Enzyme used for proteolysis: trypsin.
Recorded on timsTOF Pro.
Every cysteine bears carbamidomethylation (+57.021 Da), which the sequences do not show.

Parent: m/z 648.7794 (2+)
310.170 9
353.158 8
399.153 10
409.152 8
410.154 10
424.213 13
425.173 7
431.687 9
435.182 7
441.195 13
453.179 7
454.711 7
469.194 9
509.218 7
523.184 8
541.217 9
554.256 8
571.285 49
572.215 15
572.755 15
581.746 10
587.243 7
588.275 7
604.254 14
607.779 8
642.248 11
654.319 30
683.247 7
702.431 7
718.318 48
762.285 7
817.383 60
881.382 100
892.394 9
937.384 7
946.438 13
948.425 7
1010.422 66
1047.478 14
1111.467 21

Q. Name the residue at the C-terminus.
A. That is lysine (K).

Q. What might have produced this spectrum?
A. ANTEYM[Oxidation]FNYK
Chance of being right: 99%

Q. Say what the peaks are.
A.
ion	m/z
y(6)	881.38
y(7)	1010.42
y(6)-CH4SO	817.38
y(4)	571.29
y(5)	718.32
y(5)-CH4SO	654.32
y(8)	1111.47
YM[Oxidation]FN internal	572.22
y(8)-CH4SO	1047.48
y(9)-H2O++	604.25
y(6)++	441.20
y(3)	424.21
b(4)-NH3	399.15
y(2)	310.17
y(4)-NH3	554.26
M[Oxidation]FN internal	409.15

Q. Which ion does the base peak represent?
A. m/z 881.382 is y(6): the last 6 residues (YMFNYK), charge 1+.